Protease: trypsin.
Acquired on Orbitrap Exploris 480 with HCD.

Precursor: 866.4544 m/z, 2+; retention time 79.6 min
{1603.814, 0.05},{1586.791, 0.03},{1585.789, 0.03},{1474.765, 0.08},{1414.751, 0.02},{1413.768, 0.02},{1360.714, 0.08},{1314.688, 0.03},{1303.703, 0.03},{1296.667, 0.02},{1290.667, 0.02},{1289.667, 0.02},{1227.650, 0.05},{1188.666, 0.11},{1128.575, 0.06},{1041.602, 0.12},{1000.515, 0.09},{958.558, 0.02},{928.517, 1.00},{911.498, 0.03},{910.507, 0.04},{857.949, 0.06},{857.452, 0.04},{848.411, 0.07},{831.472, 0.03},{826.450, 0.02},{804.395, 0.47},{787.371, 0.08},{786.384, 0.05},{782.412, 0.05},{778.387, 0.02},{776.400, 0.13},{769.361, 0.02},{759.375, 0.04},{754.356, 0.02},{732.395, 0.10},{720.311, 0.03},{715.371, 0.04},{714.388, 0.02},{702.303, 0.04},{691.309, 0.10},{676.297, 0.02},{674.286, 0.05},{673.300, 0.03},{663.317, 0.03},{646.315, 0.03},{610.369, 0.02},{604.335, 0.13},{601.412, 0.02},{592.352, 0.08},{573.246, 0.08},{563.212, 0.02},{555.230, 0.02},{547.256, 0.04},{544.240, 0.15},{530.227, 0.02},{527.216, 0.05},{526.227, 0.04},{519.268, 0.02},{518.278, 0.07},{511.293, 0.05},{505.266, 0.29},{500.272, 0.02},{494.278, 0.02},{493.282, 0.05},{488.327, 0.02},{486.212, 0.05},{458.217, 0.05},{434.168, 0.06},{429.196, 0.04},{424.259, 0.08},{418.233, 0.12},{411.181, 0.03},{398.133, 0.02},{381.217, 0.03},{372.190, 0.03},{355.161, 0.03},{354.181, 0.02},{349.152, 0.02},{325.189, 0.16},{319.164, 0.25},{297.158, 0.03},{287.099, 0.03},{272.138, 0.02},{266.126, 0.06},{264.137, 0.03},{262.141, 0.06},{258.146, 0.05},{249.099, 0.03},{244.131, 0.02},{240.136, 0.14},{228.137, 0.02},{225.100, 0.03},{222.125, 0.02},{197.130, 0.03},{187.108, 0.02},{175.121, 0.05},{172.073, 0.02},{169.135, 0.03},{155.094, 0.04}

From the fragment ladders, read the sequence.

Precursor neutral mass is 1730.894 Da (m/z 866.4544, charge state 2+).

Take water plus a proton (19.018) as the start and read the y series from the C-terminus:
y2 262.141: +243.123 = possibly D + K, or R + S (order not shown)
y3 319.164: +57.023 = G
y4 418.233: +99.069 = V
y5 505.266: +87.033 = S
y6 604.335: +99.069 = V
y7 732.395: +128.060 = Q
y9 928.517: +196.122 = possibly P + V (order not shown)
y10 1041.602: +113.085 = L/I
y11 1188.666: +147.064 = F
y12 1303.703: +115.037 = D
y13 1360.714: +57.011 = G
y14 1474.765: +114.051 = N
y15 1603.814: +129.049 = E
Going from the last y ion to the whole peptide (MH+): 128.09 = K

From a start of one proton (1.007), the b ions read from the N-terminal end:
b2 258.146: +257.139 = possibly E + K, or R + T (order not shown)
b3 372.190: +114.044 = N
b5 544.240: +172.050 = possibly D + G (order not shown)
b6 691.309: +147.069 = F
b7 804.395: +113.086 = L/I
b9 1000.515: +196.120 = possibly P + V (order not shown)
b10 1128.575: +128.060 = Q
b11 1227.650: +99.075 = V
b12 1314.688: +87.038 = S
b(n) 1585.789: +271.101 = a gap of unknown composition
Last b -> MH+ - H2O (whole peptide): 128.10 = K

Joining the ladders at b 1585.789 and y 262.141: 115.02 = D

That gives KENGDFL{196.120}QVSVGDK; these steps do not settle the rest. I and L are not distinguished.

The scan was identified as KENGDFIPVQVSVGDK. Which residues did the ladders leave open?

196.120: PV, 196.121 by calculation
The whole peptide comes to 1730.884 Da, against 1730.894 measured.

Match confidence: near certain, 99%
Peak annotations:
  169.135 int. PV-CO
  172.073 int. NG
  187.108 int. VS
  197.130 int. PV
  228.137 int. VQ
  240.136 b2-H2O
  244.131 y2-H2O
  258.146 b2
  262.141 y2
  287.099 int. NGD
  319.164 y3
  325.189 int. PVQ
  354.181 b3-H2O
  355.161 b3-NH3
  372.190 b3
  418.233 y4
  424.259 int. PVQV
  434.168 int. NGDF
  505.266 y5
  511.293 int. PVQVS
  526.227 b5-H2O
  527.216 b5-NH3
  544.240 b5
  604.335 y6
  663.317 a6
  673.300 b6-H2O
  674.286 b6-NH3
  691.309 b6
  714.388 y7-H2O
  715.371 y7-NH3
  732.395 y7
  776.400 a7
  786.384 b7-H2O
  787.371 b7-NH3
  804.395 b7
  857.452 parent-H2O²⁺
  857.949 parent-NH3²⁺
  910.507 y9-H2O
  911.498 y9-NH3
  928.517 y9
  1000.515 b9
  1041.602 y10
  1128.575 b10
  1188.666 y11
  1227.650 b11
  1296.667 b12-H2O
  1303.703 y12
  1314.688 b12
  1360.714 y13
  1474.765 y14
  1585.789 b15
  1586.791 y15-NH3
  1603.814 y15